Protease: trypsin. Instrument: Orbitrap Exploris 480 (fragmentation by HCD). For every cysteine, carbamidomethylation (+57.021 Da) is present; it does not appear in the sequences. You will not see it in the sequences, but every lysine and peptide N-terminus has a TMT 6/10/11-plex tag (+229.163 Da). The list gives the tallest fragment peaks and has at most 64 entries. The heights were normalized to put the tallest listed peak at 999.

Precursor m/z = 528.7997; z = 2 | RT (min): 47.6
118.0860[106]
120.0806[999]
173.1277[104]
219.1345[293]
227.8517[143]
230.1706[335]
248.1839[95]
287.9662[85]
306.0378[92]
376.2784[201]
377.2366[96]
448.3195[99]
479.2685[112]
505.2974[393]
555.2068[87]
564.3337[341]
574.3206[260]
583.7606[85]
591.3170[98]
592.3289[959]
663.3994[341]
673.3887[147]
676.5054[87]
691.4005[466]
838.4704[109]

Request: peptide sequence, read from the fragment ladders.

The precursor ion (m/z 528.7997, charge 2+) has a neutral mass of 1055.585 Da.

Reading from the N-terminal end, the b series starts at a proton (1.007):
b1 377.2366: +376.2293 = F with the terminal +229.16
b2 505.2974: +128.0608 = Q
b3 592.3289: +87.0315 = S
b4 691.4005: +99.0716 = V
b5 838.4704: +147.0699 = F
Last b ion to whole peptide (MH+, less water): 200.11 = possibly L/I + S, or T + V (order not shown)

Result: FQSVF{200.11}, incomplete where a mass is shown.

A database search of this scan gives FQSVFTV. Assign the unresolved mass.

Gap 200.11 -> TV (200.116)
The peptide's calculated mass is 1055.585 Da.

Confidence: very high, 99%
Peak identities: y1 (118.0860), immonium F (120.0806), y2 (219.1345), cleaved tag (230.1706), b1 (377.2366), b2 (505.2974), a3 (564.3337), b3-H2O (574.3206), b3 (592.3289), a4 (663.3994), b4-H2O (673.3887), b4 (691.4005), b5 (838.4704)